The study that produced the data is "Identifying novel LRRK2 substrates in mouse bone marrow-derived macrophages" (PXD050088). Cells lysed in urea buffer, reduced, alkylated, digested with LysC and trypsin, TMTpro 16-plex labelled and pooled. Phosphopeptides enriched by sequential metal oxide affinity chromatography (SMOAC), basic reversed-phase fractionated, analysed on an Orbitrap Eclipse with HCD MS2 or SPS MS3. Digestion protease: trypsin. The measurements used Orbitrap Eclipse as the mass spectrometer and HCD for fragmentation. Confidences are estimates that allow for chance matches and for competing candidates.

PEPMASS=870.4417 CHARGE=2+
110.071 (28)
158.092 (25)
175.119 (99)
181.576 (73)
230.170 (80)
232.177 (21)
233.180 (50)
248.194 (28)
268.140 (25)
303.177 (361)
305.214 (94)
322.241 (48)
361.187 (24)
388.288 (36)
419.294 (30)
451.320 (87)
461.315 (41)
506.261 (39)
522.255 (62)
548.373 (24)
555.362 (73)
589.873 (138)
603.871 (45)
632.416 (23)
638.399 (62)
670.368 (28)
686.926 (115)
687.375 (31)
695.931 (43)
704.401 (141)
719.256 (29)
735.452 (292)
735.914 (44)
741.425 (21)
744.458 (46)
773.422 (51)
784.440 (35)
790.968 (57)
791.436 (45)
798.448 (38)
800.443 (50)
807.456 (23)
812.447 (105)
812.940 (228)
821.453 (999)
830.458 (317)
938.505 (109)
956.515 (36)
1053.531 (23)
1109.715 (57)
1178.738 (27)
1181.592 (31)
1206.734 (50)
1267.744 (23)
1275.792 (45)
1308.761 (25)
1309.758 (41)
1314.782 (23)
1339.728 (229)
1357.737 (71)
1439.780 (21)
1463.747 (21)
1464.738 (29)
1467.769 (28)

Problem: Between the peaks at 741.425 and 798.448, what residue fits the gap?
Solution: Here the gap is 57.023, a match for glycine (G) with its residue mass of 57.021.

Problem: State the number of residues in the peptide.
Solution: Length: 13 residues.

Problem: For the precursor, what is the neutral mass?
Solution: 1738.869 Da, where the mass equals 2 times (m/z − 1.00728).

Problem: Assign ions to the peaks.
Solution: y(1) +R 175.119; y(3) +GA 303.177; y(7) 741.425; y(8) +G 798.448; b(1) +[+304.2071]-R 461.315; b(3) +QD 704.401; y(1)-NH3 158.092; y(10)-H3PO4 938.505; y(11)-H3PO4 1053.531; y(12)-H3PO4 1181.592; b(3)-NH3 687.375; b(4)-H3PO4 773.422; b(10)-H3PO4 1339.728; b(10)-H3PO4++ 670.368; prec-H3PO4++ 821.453; whole tag 305.214

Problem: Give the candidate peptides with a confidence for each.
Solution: {"[+304.2071]-RQDS[+79.9663]AGPILDGAR": "99%"}

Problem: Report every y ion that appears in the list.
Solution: y1, y3, y7 and y8.

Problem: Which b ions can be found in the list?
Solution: b1 and b3.